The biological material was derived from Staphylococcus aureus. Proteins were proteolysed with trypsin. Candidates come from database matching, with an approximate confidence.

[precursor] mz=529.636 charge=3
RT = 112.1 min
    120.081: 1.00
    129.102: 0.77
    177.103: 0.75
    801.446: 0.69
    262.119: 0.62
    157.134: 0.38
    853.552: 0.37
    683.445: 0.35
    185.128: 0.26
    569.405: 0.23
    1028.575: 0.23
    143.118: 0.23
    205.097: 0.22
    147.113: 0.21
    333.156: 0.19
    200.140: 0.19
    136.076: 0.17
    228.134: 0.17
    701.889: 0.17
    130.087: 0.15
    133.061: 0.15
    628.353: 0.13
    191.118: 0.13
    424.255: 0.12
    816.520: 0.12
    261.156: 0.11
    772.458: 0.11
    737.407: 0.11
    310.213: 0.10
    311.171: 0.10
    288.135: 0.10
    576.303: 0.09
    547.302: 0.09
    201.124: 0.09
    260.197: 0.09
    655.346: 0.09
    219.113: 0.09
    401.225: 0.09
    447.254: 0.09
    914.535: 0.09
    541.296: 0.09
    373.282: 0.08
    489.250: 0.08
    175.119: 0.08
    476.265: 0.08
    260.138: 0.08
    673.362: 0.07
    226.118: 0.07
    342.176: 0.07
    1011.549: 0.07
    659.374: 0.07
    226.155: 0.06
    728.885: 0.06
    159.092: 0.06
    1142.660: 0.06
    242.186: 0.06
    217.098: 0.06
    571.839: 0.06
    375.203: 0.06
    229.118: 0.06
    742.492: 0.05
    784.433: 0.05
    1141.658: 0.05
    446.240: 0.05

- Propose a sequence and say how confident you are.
  IAFNINIPKESVNK - 0.99

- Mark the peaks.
  y1 (147.113); y2 (261.156); y4 (447.254); y5 (576.303); y7 (801.446); y7++ (401.225); y8 (914.535); y9 (1028.575); y10 (1141.658); y11++ (628.353); y12++ (701.889); y13++ (737.407); b2 (185.128); b4 (446.240); b6 (673.362); y1-H2O (129.102); y1-NH3 (130.087); y9-NH3 (1011.549); a2 (157.134); internal AFN (333.156); internal NIN (342.176); internal FNI (375.203); internal PKESV (541.296); internal PKESVN (655.346); F immonium (120.081); y10 iso1 (1142.660)

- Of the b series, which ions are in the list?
  b2, b4 and b6.

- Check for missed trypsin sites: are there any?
  1, C-terminal to K9.

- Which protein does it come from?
  Succinate--CoA ligase [ADP-forming] subunit beta (sucC, P66871), residues 163 to 176.

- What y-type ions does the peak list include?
  y1, y2, y4, y5, y7, y8, y9, y10, y11, y12 and y13.